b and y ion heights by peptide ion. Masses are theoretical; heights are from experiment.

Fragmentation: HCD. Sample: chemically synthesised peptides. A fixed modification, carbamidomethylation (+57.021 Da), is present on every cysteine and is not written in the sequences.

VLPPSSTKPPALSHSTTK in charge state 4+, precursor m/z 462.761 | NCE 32
147.113 28 y1
213.160 41 b2
248.160 12 y2
330.669 3 y6++
346.857 19 y10+++
349.208 3 y3
436.240 19 y4
471.256 34 y9++
481.260 5 y14+++
513.611 56 y15+++
519.783 78 y10++
534.295 5 b16+++
545.962 100 y16+++
573.299 14 y5
660.331 26 y6
677.870 5 y13++
721.386 26 y14++
769.912 49 y15++
773.415 19 y7
844.452 14 y8
941.505 34 y9
1038.558 58 y10

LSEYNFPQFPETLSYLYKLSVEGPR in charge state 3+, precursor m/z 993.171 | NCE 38
175.119 37 y1
201.123 46 b2
272.172 13 y2
329.193 100 y3
330.166 16 b3
443.261 9 y8++
458.236 13 y4
493.229 10 b4
557.304 22 y5
644.336 58 y6
754.341 14 b6
757.420 55 y7
885.515 46 y8
926.496 37 y16++
1048.579 74 y9
1161.663 44 y10
1324.726 34 y11
1411.758 60 y12
1524.842 16 y13
1625.890 22 y14
1754.932 11 y15
1851.985 44 y16

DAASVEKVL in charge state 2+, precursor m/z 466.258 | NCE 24
132.102 43 y1
187.071 100 b2
231.170 9 y2
258.108 52 b3
294.192 3 y5++
337.708 6 y6++
345.140 20 b4
351.177 7 b7++
359.265 12 y3
373.226 28 y7++
400.711 3 b8++
408.745 2 y8++
444.209 3 b5
488.308 31 y4
573.251 7 b6
587.376 28 y5
674.408 60 y6
701.346 11 b7
745.445 39 y7
800.415 31 b8
816.483 1 y8

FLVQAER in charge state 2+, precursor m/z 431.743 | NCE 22
175.119 3 y1
252.132 1 y4++
261.160 62 b2
301.666 19 y5++
304.162 3 y2
358.208 4 y6++
360.228 6 b3
375.199 15 y3
488.287 1 b4
503.257 42 y4
559.324 1 b5
602.326 100 y5
688.366 1 b6
715.410 10 y6

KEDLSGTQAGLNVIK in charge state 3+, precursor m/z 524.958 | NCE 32
147.113 33 y1
258.145 4 b2
260.197 18 y2
359.265 11 y3
366.182 14 b7++
373.172 7 b3
430.211 6 b8++
465.730 5 b9++
473.308 24 y4
486.256 20 b4
573.288 16 b5
586.392 11 y5
630.309 27 b6
643.414 100 y6
714.451 93 y7
731.357 26 b7
842.509 13 y8
859.416 22 b8

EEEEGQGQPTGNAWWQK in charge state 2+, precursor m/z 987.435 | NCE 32
147.113 8 y1
259.092 30 b2
275.171 14 y2
388.135 11 b3
461.251 33 y3
517.178 4 b4
544.270 2 y9++
574.199 3 b5
647.330 21 y4
702.258 5 b6
718.367 11 y5
759.279 5 b7
832.410 4 y6
887.338 4 b8
889.432 14 y7
990.479 6 y8
1087.532 100 y9
1215.591 1 y10
1272.612 19 y11
1327.540 1 b13
1457.692 6 y13
1586.735 2 y14

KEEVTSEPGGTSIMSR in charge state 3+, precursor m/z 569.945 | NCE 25
175.119 1 y1
253.641 1 y4++
258.145 1 b2
262.151 2 y2
297.157 1 y5++
347.681 2 y6++
387.187 1 b3
393.191 14 y3
402.193 2 b7++
450.719 1 b8++
453.229 100 y9++
486.256 4 b4
506.276 8 y4
507.741 2 b10++
558.264 11 b11++
561.266 2 y11++
587.304 7 b5
593.308 17 y5
601.780 1 b12++
674.336 7 b6
694.355 5 y6
751.377 7 y7
767.359 2 b15++
803.378 54 b7
808.398 11 y8
905.451 17 y9
957.452 2 b9
1014.474 3 b10
1115.521 2 b11

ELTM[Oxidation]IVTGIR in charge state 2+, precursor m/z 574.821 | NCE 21
175.119 32 y1
243.134 32 b2
344.182 5 b3
345.224 40 y3
403.234 14 y7++
446.272 72 y4
453.758 100 y8++
491.217 10 b4
510.300 6 y9++
545.341 80 y5
604.301 15 b5
658.425 37 y6
703.370 9 b6
804.417 7 b7
805.460 19 y7
906.508 33 y8
974.523 5 b9